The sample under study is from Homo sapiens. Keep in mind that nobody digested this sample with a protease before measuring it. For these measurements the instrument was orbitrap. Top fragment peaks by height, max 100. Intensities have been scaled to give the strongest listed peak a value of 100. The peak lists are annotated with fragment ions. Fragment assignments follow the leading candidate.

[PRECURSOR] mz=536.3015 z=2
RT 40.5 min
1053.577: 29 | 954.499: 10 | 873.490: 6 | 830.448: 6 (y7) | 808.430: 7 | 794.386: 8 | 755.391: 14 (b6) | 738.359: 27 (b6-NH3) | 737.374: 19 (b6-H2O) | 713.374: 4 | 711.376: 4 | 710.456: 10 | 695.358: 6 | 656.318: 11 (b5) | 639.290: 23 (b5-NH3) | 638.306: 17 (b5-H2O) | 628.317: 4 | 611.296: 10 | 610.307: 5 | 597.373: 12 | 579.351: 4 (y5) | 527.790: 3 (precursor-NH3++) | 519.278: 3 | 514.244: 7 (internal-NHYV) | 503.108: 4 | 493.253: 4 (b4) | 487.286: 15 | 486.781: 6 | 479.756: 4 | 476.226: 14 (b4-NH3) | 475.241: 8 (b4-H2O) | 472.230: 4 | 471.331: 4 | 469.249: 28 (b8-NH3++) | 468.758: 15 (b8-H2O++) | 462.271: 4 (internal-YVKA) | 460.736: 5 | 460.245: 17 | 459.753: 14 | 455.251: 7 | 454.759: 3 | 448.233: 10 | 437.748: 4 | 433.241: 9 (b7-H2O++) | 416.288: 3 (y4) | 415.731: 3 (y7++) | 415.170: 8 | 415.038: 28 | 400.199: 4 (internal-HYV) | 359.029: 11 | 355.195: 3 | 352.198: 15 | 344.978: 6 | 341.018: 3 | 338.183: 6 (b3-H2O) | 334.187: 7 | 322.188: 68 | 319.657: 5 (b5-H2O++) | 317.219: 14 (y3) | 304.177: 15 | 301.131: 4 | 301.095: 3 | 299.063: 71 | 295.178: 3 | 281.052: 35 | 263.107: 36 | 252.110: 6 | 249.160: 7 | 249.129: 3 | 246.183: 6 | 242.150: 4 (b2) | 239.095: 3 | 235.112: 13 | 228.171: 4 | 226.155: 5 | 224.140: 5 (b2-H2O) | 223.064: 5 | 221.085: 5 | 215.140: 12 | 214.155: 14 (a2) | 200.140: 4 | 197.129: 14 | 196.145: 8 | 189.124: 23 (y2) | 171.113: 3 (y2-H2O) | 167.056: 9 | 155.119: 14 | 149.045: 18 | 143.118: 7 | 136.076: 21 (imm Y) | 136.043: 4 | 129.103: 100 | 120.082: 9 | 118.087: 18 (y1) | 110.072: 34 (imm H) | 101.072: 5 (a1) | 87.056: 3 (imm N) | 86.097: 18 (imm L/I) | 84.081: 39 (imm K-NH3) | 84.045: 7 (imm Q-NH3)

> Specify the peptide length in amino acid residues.
The peptide has 9 residues.

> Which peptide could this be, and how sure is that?
1. QLNHYVKAV (prob. 99%)

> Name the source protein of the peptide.
E3 SUMO-protein ligase NSE2 (NSMCE2, Q96MF7), residues 74 to 82.